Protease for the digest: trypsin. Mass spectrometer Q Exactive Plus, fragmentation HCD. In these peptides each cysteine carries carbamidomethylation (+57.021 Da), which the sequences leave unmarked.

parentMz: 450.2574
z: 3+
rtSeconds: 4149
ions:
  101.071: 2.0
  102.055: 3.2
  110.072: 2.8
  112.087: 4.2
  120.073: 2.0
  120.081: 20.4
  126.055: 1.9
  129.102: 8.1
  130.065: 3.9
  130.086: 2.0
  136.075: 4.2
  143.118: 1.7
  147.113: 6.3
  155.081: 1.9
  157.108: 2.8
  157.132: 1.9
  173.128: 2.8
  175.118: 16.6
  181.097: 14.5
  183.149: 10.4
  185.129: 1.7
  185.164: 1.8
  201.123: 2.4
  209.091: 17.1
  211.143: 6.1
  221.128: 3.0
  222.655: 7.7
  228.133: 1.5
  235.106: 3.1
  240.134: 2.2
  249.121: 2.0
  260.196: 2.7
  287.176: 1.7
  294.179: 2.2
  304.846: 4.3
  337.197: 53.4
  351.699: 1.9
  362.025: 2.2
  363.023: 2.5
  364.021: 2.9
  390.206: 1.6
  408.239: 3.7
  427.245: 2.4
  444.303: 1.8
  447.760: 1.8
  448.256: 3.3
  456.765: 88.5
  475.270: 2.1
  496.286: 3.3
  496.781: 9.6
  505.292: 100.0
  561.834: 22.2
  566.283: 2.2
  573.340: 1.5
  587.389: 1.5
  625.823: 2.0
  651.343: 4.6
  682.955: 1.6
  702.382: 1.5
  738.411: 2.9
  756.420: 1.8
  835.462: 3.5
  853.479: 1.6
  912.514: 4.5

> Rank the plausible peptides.
1. EPLPPLEELRR, confident, 99%

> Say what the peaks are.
[(175.118, "y(1) +R"), (444.303, "y(3) +LR"), (222.655, "y(3)++"), (573.340, "y(4) +E"), (287.176, "y(4)++"), (702.382, "y(5) +E"), (351.699, "y(5)++"), (408.239, "y(6)++ +L"), (912.514, "y(7) +P"), (456.765, "y(7)++"), (505.292, "y(8)++ +P"), (337.197, "y(8)+++"), (561.834, "y(9)++ +L"), (157.108, "y(1)-H2O"), (447.760, "y(7)-H2O++"), (448.256, "y(7)-NH3++"), (496.286, "y(8)-H2O++"), (496.781, "y(8)-NH3++"), (209.091, "b(2)-H2O"), (102.055, "a(1)"), (183.149, "PL-CO internal"), (211.143, "PL internal"), (566.283, "PPLEE internal"), (738.411, "PLEELR internal"), (112.087, "immonium R-NH3")]